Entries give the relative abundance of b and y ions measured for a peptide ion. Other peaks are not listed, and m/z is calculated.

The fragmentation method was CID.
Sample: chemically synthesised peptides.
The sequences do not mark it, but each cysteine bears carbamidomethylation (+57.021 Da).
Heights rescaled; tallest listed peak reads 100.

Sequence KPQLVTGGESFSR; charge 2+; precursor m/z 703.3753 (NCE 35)
226.155 <20> <b2>
262.151 <1> <y2>
334.211 <1> <b6^2>
354.214 <4> <b3>
370.172 <1> <y7^2>
391.232 <1> <b8^2>
409.219 <2> <y3>
467.298 <9> <b4>
470.230 <2> <y9^2>
496.251 <25> <y4>
499.269 <1> <b10^2>
566.366 <24> <b5>
572.803 <2> <b11^2>
590.801 <3> <y11^2>
616.320 <1> <b12^2>
625.294 <4> <y5>
639.328 <70> <y12^2>
667.414 <13> <b6>
682.315 <12> <y6>
724.435 <3> <b7>
739.337 <43> <y7>
781.457 <2> <b8>
840.385 <100> <y8>
910.499 <13> <b9>
939.453 <60> <y9>
997.531 <2> <b10>
1052.537 <56> <y10>
1144.600 <3> <b11>
1180.596 <32> <y11>
1231.632 <4> <b12>
1277.648 <25> <y12>

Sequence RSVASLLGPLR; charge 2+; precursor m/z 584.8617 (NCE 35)
175.119 <17> <y1>
244.140 <15> <b2>
251.143 <5> <b5^2>
278.184 <1> <y5^2>
288.203 <5> <y2>
343.209 <10> <b3>
364.227 <3> <b7^2>
378.242 <2> <y7^2>
385.256 <20> <y3>
414.246 <16> <b4>
441.264 <12> <b9^2>
442.277 <23> <y4>
463.295 <100> <y9^2>
501.278 <12> <b5>
555.361 <38> <y5>
614.362 <15> <b6>
668.445 <29> <y6>
727.446 <51> <b7>
755.477 <21> <y7>
784.468 <44> <b8>
826.515 <15> <y8>
881.520 <7> <b9>
925.583 <50> <y9>
994.604 <51> <b10>
1012.615 <33> <y10>

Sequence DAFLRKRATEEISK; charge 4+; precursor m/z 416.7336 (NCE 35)
147.113 <1> <y1>
174.118 <1> <y3^2>
187.071 <4> <b2>
234.145 <3> <y2>
238.639 <1> <y4^2>
244.478 <1> <b6^3>
302.166 <1> <b5^2>
303.161 <1> <y5^2>
320.191 <1> <b8^3>
334.140 <1> <b3>
347.229 <5> <y3>
353.873 <1> <b9^3>
354.536 <1> <y9^3>
366.214 <1> <b6^2>
389.203 <2> <y7^2>
396.888 <3> <b10^3>
406.570 <1> <y10^3>
439.902 <2> <b11^3>
444.264 <9> <b7^2>
444.265 <9> <y11^3>
447.224 <1> <b4>
467.254 <1> <y8^2>
476.271 <3> <y4>
477.597 <2> <b12^3>
479.783 <1> <b8^2>
493.288 <100> <y12^3>
506.607 <2> <b13^3>
516.967 <13> <y13^3>
531.301 <2> <y9^2>
594.828 <1> <b10^2>
603.325 <1> <b5>
605.314 <1> <y5>
609.352 <1> <y10^2>
659.349 <4> <b11^2>
665.894 <1> <y11^2>
715.891 <2> <b12^2>
731.420 <1> <b6>
759.407 <1> <b13^2>
777.399 <1> <y7>

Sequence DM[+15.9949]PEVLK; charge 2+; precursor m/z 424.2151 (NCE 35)
147.113 <2> <y1>
260.197 <2> <y2>
263.070 <33> <b2>
293.184 <1> <y5^2>
359.265 <1> <y3>
360.122 <1> <b3>
366.702 <4> <y6^2>
488.308 <1> <y4>
489.165 <1> <b4>
585.361 <100> <y5>
588.233 <2> <b5>
701.317 <3> <b6>
732.396 <1> <y6>